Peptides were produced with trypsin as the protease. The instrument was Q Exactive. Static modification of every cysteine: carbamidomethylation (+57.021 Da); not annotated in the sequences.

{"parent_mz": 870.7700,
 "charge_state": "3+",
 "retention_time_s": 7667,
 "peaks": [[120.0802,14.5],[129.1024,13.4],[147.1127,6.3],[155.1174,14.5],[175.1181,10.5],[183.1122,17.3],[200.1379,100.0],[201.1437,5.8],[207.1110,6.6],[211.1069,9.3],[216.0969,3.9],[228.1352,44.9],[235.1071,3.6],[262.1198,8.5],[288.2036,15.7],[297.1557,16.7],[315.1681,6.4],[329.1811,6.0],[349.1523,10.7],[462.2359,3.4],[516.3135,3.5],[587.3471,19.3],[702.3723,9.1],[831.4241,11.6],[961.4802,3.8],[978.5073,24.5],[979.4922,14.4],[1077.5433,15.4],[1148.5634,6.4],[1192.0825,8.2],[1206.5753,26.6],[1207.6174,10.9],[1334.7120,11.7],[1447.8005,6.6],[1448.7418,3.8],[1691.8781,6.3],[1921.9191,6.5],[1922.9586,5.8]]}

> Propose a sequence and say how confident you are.
NLSFNITEDELKEVFEDAVEIR
Match confidence: confident, 99%

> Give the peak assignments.
m/z 120.0802: immonium F
m/z 175.1181: y1
m/z 200.1379: a2
m/z 201.1437: a2 isotope
m/z 211.1069: b2-NH3
m/z 228.1352: b2
m/z 235.1071: int. SF
m/z 262.1198: int. FN
m/z 288.2036: y2
m/z 297.1557: b3-H2O
m/z 315.1681: b3
m/z 329.1811: int. NIT
m/z 349.1523: int. SFN
m/z 462.2359: b4
m/z 516.3135: y4
m/z 587.3471: y5
m/z 702.3723: y6
m/z 831.4241: y7
m/z 961.4802: y16++
m/z 978.5073: y8
m/z 1077.5433: y9
m/z 1148.5634: y19++
m/z 1192.0825: y20++
m/z 1334.7120: y11
m/z 1447.8005: y12
m/z 1691.8781: y14
m/z 1921.9191: y16